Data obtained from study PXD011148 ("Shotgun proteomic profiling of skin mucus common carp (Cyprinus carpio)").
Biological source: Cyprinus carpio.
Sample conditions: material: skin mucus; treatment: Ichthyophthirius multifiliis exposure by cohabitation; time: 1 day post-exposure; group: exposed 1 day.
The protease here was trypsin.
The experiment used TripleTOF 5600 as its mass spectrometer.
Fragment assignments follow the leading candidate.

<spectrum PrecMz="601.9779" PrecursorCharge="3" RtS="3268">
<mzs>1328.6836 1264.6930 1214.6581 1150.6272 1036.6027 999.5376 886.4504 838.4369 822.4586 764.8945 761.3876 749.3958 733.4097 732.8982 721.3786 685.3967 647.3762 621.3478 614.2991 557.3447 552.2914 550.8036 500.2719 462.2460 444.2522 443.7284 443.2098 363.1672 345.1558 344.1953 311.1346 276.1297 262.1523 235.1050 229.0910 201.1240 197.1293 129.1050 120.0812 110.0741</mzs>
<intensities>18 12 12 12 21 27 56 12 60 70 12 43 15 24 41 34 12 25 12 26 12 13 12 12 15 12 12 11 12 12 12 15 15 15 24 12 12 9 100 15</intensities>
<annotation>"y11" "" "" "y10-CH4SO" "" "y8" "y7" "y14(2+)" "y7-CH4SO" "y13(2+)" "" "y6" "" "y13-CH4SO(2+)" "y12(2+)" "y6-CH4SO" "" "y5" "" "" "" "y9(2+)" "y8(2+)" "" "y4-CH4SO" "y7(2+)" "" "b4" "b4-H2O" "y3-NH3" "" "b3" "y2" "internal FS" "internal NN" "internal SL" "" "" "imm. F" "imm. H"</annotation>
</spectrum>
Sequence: AGFSLNNTLHQIM(+15.99)VSR (prob. 0.99)
Modified residues: oxidation on M13
Formula: C77H126N24O24S
Theoretical neutral mass: 1802.9098 Da
Error: +1.2 ppm
Matched intensity: 79%
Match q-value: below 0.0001
Stretches of unproven order: A1-G2, I12-V14, S15-R16